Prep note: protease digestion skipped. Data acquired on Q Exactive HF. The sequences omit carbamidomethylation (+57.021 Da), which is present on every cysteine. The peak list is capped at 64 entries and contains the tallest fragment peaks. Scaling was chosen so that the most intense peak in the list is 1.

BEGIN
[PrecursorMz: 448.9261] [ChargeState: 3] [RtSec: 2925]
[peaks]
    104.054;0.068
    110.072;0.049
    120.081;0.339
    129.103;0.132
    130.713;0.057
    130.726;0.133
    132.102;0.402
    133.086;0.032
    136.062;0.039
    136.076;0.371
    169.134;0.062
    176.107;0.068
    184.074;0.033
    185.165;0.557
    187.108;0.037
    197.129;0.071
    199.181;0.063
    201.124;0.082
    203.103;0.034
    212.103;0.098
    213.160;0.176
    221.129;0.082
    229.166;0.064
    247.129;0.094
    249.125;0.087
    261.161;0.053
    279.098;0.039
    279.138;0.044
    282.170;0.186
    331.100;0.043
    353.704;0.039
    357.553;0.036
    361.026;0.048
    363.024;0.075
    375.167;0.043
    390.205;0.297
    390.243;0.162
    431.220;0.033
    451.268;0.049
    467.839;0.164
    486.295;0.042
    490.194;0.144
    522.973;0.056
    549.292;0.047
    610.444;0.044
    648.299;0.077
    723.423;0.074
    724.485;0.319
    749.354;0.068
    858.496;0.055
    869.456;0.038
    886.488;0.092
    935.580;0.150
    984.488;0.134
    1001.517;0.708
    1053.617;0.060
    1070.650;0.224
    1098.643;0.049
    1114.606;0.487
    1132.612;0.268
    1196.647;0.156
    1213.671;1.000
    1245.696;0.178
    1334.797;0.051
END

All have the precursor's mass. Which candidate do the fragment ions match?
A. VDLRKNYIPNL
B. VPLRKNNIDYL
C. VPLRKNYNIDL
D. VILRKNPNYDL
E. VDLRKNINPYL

D; VILRKNPNYDL.

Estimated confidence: very high
Explained peaks: y1 (132.10); imm. Y (136.08); a2 (185.17); internal NP (212.10); b2 (213.16); y2 (247.13); internal YD (279.10); internal PNY (375.17); internal PNYD (490.19); b5 (610.44); b6 (724.49); b8 (935.58); y8-H2O (1001.52); a9 (1070.65); b9 (1098.64); y9-H2O (1114.61); y9 (1132.61); b10-NH3 (1196.65); b10 (1213.67); y10 (1245.70)